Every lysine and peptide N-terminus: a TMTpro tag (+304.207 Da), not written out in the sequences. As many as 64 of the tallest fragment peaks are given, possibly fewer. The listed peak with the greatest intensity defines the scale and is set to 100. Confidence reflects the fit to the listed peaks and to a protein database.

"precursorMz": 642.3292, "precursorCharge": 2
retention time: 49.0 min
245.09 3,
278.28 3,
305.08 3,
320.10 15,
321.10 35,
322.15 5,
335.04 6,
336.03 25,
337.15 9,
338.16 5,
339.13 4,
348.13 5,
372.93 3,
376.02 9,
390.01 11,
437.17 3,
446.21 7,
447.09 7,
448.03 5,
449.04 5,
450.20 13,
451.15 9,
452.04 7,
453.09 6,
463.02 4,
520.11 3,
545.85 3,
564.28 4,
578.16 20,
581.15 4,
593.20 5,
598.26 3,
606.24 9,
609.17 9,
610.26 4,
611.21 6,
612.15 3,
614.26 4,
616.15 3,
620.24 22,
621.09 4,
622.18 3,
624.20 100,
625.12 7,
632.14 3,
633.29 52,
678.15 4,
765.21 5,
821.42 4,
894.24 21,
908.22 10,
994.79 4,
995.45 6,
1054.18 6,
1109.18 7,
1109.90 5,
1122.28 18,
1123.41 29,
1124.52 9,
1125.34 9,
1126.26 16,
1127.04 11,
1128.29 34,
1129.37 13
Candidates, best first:
1) ASTNSETNR	very strong
Share of listed intensity explained: 21%
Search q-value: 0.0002
Source protein: Myelin basic protein (MBP, P02686)
Protein's organism: Homo sapiens
Measured neutral mass: 1282.644 Da
Order not fixed by the main ion series: N8-R9
Peak assignments:
  348.13 a1
  372.93 y3-NH3
  376.02 b1
  390.01 y3
  463.02 b2
  564.28 b3
  606.24 y5
  633.29 parent-H2O^2
  678.15 b4
  765.21 b5
  894.24 b6
  908.22 y8
  995.45 b7

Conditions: Species sampled: Homo sapiens. Experimental condition: strain: THP-1; material: cells, anti-FLAG immunoprecipitate; treatment: anti-FLAG pull-down; mixed bait: parental, FLAG-KANSL2, FLAG-KANSL3, FLAG-KAT8. The enzyme used for digestion was trypsin. Measured on Orbitrap Fusion Lumos (CID). Fragment m/z values are accurate only to about 0.5.